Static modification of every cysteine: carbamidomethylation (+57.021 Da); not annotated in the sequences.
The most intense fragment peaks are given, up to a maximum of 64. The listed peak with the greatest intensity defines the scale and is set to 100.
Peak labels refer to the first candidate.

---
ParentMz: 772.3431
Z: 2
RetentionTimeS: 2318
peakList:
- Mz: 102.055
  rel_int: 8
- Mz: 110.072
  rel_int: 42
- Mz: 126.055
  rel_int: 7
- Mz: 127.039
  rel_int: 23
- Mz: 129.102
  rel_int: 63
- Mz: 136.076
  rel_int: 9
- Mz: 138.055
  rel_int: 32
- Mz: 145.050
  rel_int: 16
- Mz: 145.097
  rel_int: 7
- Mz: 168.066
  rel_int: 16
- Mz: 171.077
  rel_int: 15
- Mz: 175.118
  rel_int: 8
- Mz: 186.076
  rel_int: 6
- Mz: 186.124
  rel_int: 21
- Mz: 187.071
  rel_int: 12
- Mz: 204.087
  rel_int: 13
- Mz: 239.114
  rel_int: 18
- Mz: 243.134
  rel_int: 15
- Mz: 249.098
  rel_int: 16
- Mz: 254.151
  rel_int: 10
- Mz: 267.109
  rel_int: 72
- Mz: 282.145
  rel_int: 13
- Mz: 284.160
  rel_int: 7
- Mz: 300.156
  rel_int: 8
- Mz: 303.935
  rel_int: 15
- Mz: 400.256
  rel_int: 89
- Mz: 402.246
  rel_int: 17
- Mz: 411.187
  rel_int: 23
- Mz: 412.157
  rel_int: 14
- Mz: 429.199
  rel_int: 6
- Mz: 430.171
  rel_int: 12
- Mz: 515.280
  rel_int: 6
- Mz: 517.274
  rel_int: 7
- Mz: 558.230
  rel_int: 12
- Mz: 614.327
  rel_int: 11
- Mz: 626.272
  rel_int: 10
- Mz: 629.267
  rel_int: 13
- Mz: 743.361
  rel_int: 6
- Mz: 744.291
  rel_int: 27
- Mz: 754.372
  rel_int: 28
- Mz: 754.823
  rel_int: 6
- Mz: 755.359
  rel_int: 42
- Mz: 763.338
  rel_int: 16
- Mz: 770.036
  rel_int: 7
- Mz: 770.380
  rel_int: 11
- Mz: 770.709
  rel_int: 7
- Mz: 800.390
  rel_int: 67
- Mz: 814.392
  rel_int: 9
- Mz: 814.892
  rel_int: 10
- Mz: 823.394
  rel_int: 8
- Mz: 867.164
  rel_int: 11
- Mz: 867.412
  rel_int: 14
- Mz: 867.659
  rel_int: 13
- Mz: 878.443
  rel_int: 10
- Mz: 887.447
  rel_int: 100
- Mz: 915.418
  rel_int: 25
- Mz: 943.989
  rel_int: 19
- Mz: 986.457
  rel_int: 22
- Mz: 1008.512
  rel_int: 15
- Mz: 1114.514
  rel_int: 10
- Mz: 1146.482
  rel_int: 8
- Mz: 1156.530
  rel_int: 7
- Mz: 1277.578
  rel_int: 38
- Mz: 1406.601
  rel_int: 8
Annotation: y1 +R at 175.118 | y3 +LN at 402.246 | y4 +D at 517.274 | y6 +PE at 743.361 | y7 +G at 800.390 | y8 +N(deam) at 915.418 | y9 +A at 986.457 | y10 +Q at 1114.514 | y11 +Y at 1277.578 | b2 +HE at 267.109 | b3 +Y at 430.171 | b4 +Q at 558.230 | b5 +A at 629.267 | b6 +N(deam) at 744.291 | b2-H2O at 249.098 | b3-H2O at 412.157 | a2 at 239.114 | precursor-H2O++ at 763.338 | imm. E at 102.055 | imm. H at 110.072 | imm. Y at 136.076
Best hit: HEYQAN(deam)GPEDLNR (0.99)
Formula: C64H94N20O25 | Monoisotopic mass: 1542.6699 Da | Explained intensity: 37% | Neutral mass: 1542.672 Da | Order not fixed by the main ion series: H1-E2, P8-E9, L11-N12

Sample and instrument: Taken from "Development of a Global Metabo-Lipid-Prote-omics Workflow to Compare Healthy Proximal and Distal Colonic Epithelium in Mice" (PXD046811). The sample was prepared from Mus musculus. Conditions of this sample: genotype: wild type; health: healthy. Digestion of the proteins employed trypsin. Instrument used: Q Exactive HF-X. Fragmentation used: HCD.